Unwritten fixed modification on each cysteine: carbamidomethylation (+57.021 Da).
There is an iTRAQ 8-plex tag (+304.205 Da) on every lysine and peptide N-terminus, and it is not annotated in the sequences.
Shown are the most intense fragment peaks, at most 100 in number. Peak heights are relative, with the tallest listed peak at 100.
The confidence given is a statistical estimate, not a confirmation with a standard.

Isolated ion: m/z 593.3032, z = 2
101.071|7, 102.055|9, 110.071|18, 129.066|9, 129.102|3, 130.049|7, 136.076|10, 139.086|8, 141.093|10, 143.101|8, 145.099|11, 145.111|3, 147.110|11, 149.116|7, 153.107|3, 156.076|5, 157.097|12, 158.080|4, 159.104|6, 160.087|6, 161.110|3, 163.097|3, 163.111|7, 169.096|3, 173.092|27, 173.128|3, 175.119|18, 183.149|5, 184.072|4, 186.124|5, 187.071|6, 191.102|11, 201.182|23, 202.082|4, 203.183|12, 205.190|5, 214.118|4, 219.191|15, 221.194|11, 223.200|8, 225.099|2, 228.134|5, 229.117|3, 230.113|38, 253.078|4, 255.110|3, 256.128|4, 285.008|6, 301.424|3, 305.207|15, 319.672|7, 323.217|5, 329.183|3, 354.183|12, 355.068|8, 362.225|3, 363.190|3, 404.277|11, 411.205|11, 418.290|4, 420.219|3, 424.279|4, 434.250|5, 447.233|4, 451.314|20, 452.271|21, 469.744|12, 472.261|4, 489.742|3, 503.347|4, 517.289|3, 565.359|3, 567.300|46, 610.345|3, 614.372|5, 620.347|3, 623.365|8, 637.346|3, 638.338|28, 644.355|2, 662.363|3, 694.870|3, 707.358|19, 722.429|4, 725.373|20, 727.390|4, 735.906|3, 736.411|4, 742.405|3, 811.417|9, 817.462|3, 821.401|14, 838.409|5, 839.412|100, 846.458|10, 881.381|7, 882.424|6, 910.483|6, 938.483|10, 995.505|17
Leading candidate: FDASNVGAT [99%]
Mods: only the fixed ones | Elemental formula: C44[13C]7H80N13[15N]O18 | Monoisotopic mass: 1184.5980 Da | Matched intensity: 42% | Precursor neutral mass: 1184.592 Da | Termini: one end was not made by the enzyme
Fragment assignments:
| m/z | ion |
|---|---|
| 839.412 | b5 |
| 567.300 | b2 |
| 230.113 | y3-H2O |
| 638.338 | b3 |
| 173.092 | y2-H2O |
| 452.271 | b1 |
| 725.373 | b4 |
| 707.358 | b4-H2O |
| 995.505 | b7 |
| 821.401 | b5-H2O |
| 191.102 | y2 |
| 938.483 | b6 |
| 811.417 | a5 |
| 102.055 | y1-H2O |
| 910.483 | a6 |
| 228.134 | int. VGA |
| 424.279 | a1 |
| 329.183 | y4-H2O |
| 610.345 | a3 |

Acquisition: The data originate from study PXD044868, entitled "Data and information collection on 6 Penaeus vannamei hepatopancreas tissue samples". Biological source: Penaeus vannamei. Recorded for this sample: material: hepatopancreas; treatment: white spot syndrome virus infection; time: 12 h post infection. Digestion enzyme: trypsin. The instrument used was Q Exactive HF.